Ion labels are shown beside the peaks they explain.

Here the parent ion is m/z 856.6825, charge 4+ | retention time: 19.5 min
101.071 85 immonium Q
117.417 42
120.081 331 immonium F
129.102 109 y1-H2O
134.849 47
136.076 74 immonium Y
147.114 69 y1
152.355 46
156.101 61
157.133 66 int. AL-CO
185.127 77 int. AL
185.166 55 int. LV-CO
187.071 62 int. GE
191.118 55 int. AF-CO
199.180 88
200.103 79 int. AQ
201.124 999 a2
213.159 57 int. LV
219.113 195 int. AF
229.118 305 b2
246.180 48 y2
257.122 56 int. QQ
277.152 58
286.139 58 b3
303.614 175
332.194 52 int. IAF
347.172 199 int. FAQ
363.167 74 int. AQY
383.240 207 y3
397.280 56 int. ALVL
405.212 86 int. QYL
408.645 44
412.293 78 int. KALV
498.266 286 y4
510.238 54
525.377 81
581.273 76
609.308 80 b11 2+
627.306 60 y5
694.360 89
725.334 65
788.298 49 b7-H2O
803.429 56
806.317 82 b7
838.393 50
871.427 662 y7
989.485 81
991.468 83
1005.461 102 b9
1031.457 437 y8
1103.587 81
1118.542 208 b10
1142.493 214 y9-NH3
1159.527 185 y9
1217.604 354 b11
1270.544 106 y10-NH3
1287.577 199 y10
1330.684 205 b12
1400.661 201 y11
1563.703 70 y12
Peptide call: DLGEEN[+0.9840]FKALVLIAFAQYLQQC[+57.0215]PFEDHVK
Confidence in the match: high, 99%
Formula: C157H235N37O47S
Share of listed intensity explained: 85%
Cleavages seen: 18 of 28
Protein match: Albumin (ALB, P02768)
Protein positions: 37-65
Protein's organism: Homo sapiens

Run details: The sample comes from Homo sapiens. For digestion, trypsin was used. MS/MS fragmentation: HCD.